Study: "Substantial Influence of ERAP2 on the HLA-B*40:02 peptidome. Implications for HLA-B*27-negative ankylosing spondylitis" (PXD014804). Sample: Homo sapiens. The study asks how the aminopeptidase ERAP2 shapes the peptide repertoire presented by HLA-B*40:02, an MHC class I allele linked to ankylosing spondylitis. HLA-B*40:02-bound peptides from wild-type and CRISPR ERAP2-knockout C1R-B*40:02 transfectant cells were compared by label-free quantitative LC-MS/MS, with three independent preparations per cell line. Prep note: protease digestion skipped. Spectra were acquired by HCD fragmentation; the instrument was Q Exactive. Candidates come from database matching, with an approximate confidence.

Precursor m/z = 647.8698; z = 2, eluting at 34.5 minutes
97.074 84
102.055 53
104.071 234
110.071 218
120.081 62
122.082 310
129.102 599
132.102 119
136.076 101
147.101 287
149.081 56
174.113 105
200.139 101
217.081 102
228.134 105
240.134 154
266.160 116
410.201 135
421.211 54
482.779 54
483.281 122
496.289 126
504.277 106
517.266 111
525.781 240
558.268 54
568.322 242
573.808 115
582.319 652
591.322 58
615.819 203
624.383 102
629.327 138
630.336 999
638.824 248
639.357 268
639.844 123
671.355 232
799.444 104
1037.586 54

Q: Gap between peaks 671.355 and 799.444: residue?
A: Observed 128.089, residue mass 128.095, matched to lysine (K).

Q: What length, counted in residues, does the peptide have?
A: Residue count: 10.

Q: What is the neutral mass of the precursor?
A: The value is 1293.725 Da, the product of (m/z − 1.00728) and 2.

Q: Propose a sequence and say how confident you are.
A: KEYHIKHNIL
Est. probability: 99%
Other possibilities: n/a

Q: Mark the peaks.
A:
582.319,b9++
639.357,parent-NH3++
525.781,b8++
671.355,b5+
110.071,imm. H
240.134,b2-H2O+
496.289,y4+
132.102,y1+
573.808,b9-NH3++
517.266,b8-NH3++
799.444,b6+
624.383,y5+
136.076,imm. Y
1037.586,y8+
421.211,b3+
558.268,b4+
102.055,imm. E

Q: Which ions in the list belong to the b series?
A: b3, b4, b5, b6, b8 and b9.